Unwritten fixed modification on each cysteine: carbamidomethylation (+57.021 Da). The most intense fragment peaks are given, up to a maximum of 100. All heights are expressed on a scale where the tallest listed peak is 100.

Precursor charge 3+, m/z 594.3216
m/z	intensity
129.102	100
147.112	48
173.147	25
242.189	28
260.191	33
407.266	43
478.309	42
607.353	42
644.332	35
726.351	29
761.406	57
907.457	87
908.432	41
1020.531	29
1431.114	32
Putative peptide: IKEGFSVLDNAEAFLK (prob. 90%)
Chemical formula: C82H129N19O25
Calculated monoisotopic mass: 1779.9407 Da
Bonds covered: 7 of 15
From protein: Cd(2+)-exporting ATPase (SP_2101, A0A0H2US09)
Position in protein: 55-70
Organism: Streptococcus pneumoniae
Order taken from the database: I1-K2, E3-V7, D9-A11, F14-L15
Peaks accounted for: 129.102 y1-H2O, 147.112 y1, 242.189 b2, 407.266 y3, 478.309 y4, 607.353 y5, 644.332 b6-H2O, 761.406 b7, 907.457 y8, 1020.531 y9

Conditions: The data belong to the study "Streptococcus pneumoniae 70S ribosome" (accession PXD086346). Taxon: Streptococcus pneumoniae TIGR4. Experimental condition: strain: TIGR4; material: purified 70S ribosome; extract: in-gel trypsin digest, three gel slices. Proteolytic enzyme: trypsin. The measurements were made on Q Exactive HF.